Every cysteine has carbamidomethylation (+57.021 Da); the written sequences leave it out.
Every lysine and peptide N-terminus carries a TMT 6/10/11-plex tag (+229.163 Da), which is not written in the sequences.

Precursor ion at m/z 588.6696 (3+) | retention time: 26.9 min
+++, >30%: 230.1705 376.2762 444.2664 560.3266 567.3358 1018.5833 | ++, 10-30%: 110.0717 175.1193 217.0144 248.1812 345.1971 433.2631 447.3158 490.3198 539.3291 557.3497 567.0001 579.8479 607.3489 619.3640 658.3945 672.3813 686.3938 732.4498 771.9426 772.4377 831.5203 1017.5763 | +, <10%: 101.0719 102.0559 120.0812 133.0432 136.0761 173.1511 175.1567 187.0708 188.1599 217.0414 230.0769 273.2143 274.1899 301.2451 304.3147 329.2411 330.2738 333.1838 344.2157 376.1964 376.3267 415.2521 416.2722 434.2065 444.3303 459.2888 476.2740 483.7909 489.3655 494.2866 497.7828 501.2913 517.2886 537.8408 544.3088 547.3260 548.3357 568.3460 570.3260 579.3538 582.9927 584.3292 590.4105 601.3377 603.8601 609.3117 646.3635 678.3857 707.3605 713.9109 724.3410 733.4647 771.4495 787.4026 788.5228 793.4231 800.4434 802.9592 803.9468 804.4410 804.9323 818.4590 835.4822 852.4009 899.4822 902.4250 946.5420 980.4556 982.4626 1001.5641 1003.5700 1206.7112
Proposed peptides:
#1 KYDEVLHM(ox)VR (probable, 90%)
PTMs: oxidation on M8 | Elemental formula: C73[13C]8H132N18[15N]2O21S | Calculated monoisotopic mass: 1762.9806 Da | Error: +3.6 ppm | Matched intensity: 29% | From protein: Coatomer subunit alpha (Copa, G3V6T1) | Protein positions: 610-619 | Species: Rattus norvegicus
Peak assignments: {"102.0559": "E immonium", "110.0717": "H immonium", "136.0761": "Y immonium", "175.1193": "y1", "230.1705": "intact tag", "274.1899": "y2", "433.2631": "b3^2", "494.2866": "y4-64", "497.7828": "b4^2", "547.3260": "b5^2", "567.3358": "precursor-64^3", "582.9927": "precursor-17^3", "603.8601": "b6^2", "672.3813": "b7^2", "733.4647": "b2-17", "835.4822": "y7-64", "899.4822": "y7", "1206.7112": "b6"}

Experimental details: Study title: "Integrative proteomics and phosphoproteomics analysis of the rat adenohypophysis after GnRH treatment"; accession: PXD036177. The biological material was derived from Rattus norvegicus. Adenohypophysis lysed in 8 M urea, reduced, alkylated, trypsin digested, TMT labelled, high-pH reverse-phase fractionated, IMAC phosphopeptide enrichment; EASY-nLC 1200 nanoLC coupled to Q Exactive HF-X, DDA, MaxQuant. Recorded for this sample: material: adenohypophysis; multiplexed conditions: negative control and GnRH (gonadorelin) treated. Cleaved with trypsin. Fragmentation = HCD.